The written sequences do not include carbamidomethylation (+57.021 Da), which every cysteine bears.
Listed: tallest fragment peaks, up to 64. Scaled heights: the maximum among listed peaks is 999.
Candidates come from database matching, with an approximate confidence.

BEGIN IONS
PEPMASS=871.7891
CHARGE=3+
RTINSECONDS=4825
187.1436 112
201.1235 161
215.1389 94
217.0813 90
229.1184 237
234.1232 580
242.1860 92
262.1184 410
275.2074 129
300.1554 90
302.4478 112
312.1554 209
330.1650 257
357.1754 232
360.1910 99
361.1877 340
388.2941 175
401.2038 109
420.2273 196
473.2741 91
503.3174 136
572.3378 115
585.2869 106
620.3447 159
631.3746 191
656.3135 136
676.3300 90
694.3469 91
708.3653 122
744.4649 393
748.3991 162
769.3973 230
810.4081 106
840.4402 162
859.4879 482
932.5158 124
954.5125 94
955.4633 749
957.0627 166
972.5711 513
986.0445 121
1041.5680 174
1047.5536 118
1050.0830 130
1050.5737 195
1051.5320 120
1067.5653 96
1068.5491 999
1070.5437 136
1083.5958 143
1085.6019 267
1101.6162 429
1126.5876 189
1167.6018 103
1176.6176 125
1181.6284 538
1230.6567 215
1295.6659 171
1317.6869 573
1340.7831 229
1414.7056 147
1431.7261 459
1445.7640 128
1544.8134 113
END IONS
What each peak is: 275.21 [y2 +KK], 388.29 [y3 +L], 503.32 [y4 +D], 631.37 [y5 +Q], 744.46 [y6 +I], 859.49 [y7 +D], 972.57 [y8 +L], 1101.62 [y9 +E], 1230.66 [y10 +E], 1317.69 [y11 +S], 1431.73 [y12 +N], 1544.81 [y13 +L], 1047.55 [y18(2+)], 1126.59 [y20(2+) +AS], 262.12 [b2 +NF], 361.19 [b3 +V], 656.31 [b6 +ASH], 769.40 [b7 +I], 840.44 [b8 +A], 955.46 [b9 +N[Deamidated]], 1068.55 [b10 +I], 1181.63 [b11 +L], 1295.67 [b12 +N], 1083.60 [y9-H2O], 1414.71 [y12-NH3], 1167.60 [y21-NH3(2+)], 234.12 [a2], 201.12 [internal N[Deamidated]I-CO], 217.08 [internal SE], 229.12 [internal N[Deamidated]I], 242.19 [internal LK], 300.16 [internal IAN[Deamidated]], 357.18 [internal DIQ]
Best candidate: NFVASHIAN[Deamidated]ILNSEELDIQDLKK with an M+1 precursor
Certainty: high, 90%
Molecular formula: C115H186N30O39
Theoretical neutral mass: 2611.3493 Da
Matched intensity: 69%
Precursor neutral mass: 2612.345 Da (M+1 peak)
Stretches of unproven order: N1-F2, A4-S5

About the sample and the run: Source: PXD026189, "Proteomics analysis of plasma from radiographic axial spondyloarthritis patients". The origin of the sample is Homo sapiens. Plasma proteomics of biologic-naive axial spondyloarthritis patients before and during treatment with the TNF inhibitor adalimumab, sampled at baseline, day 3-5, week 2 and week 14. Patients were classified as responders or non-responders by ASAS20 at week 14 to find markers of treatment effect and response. Digest: trypsin. The instrument used was Q Exactive HF.